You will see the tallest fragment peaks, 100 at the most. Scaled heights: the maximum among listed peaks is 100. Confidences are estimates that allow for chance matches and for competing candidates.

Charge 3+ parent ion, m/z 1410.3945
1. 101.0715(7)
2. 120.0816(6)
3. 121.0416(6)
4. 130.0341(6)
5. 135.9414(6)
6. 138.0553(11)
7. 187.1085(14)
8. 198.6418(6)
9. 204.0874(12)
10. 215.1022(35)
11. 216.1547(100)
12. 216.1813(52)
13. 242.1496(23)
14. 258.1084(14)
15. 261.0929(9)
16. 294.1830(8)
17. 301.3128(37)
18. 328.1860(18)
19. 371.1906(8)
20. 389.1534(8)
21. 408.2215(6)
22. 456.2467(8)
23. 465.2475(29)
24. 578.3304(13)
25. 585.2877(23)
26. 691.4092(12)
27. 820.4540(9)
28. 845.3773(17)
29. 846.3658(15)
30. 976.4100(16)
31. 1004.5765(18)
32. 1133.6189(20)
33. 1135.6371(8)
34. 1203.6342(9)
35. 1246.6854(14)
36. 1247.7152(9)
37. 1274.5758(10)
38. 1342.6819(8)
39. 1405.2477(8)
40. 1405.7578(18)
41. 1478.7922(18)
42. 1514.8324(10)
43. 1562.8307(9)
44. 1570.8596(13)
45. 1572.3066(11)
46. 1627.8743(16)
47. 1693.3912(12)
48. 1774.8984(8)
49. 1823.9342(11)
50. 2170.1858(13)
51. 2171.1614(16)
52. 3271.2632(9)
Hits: {"DVLQEMEMLNAFSTTIHVPNIATGEQLLEALELLGNFK": "99%"}
PTMs: none; Elemental formula: C188H302N46O60S2; Calculated mass: 4228.1436 Da; Bonds covered: 19 of 37; Neutral mass: 4228.162 Da
Peak identities:
101.07	immonium Q
120.08	immonium F
187.11	a2
215.10	b2
294.18	y2
328.19	b3
371.19	internal LQE
408.22	y3
456.25	b4
465.25	y4
578.33	y5
585.29	b5
691.41	y6
820.45	y7
845.38	b7
976.41	b8
1004.58	y9
1133.62	y10
1203.63	y22^2
1246.69	y11
1274.58	b11
1570.86	y29^2
2170.19	y20

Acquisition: Sample source (organism): Mus musculus. Sample conditions: strain: C57BL/10J; extract: SDS lysate, MED FASP LysC and trypsin digest. Proteins were proteolysed with trypsin. Acquired on Q Exactive HF with HCD.